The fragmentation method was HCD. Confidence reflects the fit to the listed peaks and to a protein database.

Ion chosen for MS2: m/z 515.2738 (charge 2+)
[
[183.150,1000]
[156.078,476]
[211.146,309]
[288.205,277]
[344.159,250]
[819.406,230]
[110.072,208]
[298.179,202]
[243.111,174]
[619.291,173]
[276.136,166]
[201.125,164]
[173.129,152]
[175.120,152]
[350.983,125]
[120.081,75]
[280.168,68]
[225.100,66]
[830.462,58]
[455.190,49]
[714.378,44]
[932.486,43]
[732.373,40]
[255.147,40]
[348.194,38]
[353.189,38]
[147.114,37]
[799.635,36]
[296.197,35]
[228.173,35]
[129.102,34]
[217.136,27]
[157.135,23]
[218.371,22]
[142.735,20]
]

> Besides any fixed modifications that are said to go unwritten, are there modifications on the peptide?
No, none.

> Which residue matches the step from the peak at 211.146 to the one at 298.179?
Difference 87.033, in line with serine (S) (residue mass 87.032).

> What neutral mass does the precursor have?
Taking the proton mass 1.00728 off the m/z and then multiplying by 2 gives 1028.533 Da.

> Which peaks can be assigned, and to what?
183.150 is a2; 156.078 is y1; 211.146 is b2; 344.159 is y3; 819.406 is y7; 110.072 is imm H; 298.179 is b3; 243.111 is y2; 619.291 is y5; 276.136 is internal FQ; 201.125 is internal LS; 173.129 is internal LS-CO; 120.081 is imm F; 280.168 is b3-H2O; 225.100 is y2-H2O; 455.190 is y4-NH3; 932.486 is y8; 732.373 is y6; 348.194 is internal SLF

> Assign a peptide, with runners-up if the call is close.
PLSLFQTSH (almost certain, 99%)